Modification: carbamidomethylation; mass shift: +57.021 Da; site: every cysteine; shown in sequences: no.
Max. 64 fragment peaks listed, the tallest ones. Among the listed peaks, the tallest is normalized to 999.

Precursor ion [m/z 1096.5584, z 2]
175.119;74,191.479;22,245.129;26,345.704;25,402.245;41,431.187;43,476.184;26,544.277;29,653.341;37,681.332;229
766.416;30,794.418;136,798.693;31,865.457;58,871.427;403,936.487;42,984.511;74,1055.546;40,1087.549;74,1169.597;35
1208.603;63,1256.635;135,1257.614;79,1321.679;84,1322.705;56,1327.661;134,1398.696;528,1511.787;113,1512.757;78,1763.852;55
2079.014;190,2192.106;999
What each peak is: [(175.119, "y1 +R"), (402.245, "y3 +IN"), (871.427, "y7"), (984.511, "y8 +L"), (1055.546, "y9 +A"), (1169.597, "y10 +N"), (1256.635, "y11 +S"), (1327.661, "y12 +A"), (1398.696, "y13 +A"), (1511.787, "y14 +I"), (1763.852, "y16 +DH"), (2079.014, "y19 +PFA"), (544.277, "b5"), (681.332, "b6 +H"), (794.418, "b7 +I"), (865.457, "b8 +A"), (936.487, "b9 +A"), (1208.603, "b12 +SNA"), (1321.679, "b13 +L"), (653.341, "a6"), (1087.549, "precursor-H2O(2+)"), (2192.106, "precursor"), (245.129, "PF internal")]
Ranked matches:
  IPFADHIAASNALPQEDINR [99%]
Modifications: none
Monoisotopic mass: 2191.1022 Da
Error: +0.0 ppm
Matched intensity: 90%
Cleavages seen: 13 of 19
Protein match: Ppx/GppA phosphatase family protein (SAMN05444388_10119, A0A1M5FMY7)
Protein positions: 65-84
Species: Flavobacterium johnsoniae
Residues the ladder does not order: P2-A4, P14-D17, I18-N19

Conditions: The sample is from Flavobacterium johnsoniae. Conditions of this sample: strain: CJ1827 (streptomycin-resistant derivative of ATCC 17061); material: cell lysate; medium: Casitone Yeast Extract (CYE); extract: anti-GFP co-immunoprecipitation after DSSO cross-linking. Proteins were proteolysed with trypsin. For these measurements the instrument was Q Exactive Plus. Note that fragments of known charge are reported as if singly charged.